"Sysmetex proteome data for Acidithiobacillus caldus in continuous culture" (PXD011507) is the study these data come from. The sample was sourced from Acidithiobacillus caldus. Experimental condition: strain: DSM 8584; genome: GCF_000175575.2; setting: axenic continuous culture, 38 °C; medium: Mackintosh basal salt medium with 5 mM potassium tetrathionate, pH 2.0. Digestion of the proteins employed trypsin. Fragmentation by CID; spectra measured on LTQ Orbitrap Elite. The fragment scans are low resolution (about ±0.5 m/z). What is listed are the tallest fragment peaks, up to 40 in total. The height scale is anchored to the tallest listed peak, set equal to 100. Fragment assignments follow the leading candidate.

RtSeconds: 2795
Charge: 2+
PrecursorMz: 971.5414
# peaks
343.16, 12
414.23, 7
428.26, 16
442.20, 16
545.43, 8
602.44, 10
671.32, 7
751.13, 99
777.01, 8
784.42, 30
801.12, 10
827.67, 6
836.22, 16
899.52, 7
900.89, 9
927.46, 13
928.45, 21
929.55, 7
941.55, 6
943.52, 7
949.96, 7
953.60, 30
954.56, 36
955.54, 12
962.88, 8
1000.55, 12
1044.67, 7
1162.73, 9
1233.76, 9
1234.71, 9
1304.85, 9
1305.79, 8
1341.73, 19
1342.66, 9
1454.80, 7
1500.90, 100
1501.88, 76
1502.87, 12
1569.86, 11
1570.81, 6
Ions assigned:
1162.73: y11
1233.76: y12
1304.85: y13
1500.90: y15
751.13: y15²⁺
836.22: y17²⁺
900.89: y18²⁺
343.16: b4
442.20: b5
414.23: a5
962.88: precursor-H2O²⁺
1234.71: y12+i
1305.79: y13+i
1501.88: y15+i
Rank 1: AAEAVPVAADATVVYAAKPK
Confidence: strong
Lower-ranked matches: none close
PTMs: none
Elemental formula: C88H144N22O27
Theoretical neutral mass: 1941.0571 Da
Precursor error: +5.7 ppm
Intensity explained: 55%
Backbone bonds with an ion: 7 of 19
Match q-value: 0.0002
Protein match: Pyrroline-5-carboxylate reductase (proC, A0A1E7YIF4)
Protein positions: 42-61
Species: Acidithiobacillus caldus
Neutral mass: 1941.068 Da
Order not fixed by the main ion series: P6-V7, D10-K20